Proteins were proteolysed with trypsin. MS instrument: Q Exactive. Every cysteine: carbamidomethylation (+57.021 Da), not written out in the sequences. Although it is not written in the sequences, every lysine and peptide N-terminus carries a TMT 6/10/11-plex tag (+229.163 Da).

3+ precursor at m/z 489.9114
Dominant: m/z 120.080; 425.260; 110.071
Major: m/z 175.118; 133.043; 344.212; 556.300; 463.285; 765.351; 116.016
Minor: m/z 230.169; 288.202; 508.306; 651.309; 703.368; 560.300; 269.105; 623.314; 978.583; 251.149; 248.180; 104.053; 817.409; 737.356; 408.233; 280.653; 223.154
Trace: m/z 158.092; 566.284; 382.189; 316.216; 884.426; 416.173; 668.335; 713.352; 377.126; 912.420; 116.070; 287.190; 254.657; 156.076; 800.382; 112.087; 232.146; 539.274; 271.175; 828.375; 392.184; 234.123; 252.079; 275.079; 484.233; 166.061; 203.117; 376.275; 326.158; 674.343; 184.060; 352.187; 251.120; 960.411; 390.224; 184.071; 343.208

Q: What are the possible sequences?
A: GGFCNFMHLR (very strong, 99%)

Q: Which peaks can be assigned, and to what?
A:
175.118: y1
288.202: y2
425.260: y3
556.300: y4
703.368: y5
352.187: y5^2+
817.409: y6
287.190: b1
344.212: b2
651.309: b4
765.351: b5
912.420: b6
158.092: y1-NH3
271.175: y2-NH3
408.233: y3-NH3
539.274: y4-NH3
800.382: y6-NH3
960.411: y7-NH3
316.216: a2
463.285: a3
623.314: a4
737.356: a5
884.426: a6
484.233: prec-NH3^3+
223.154: internal HL-CO
251.149: internal HL
269.105: internal MH
275.079: internal CN
382.189: internal MHL
416.173: internal FMH
104.053: imm. M
110.071: imm. H
112.087: imm. R-NH3
120.080: imm. F
133.043: imm. C(cam)
230.169: whole tag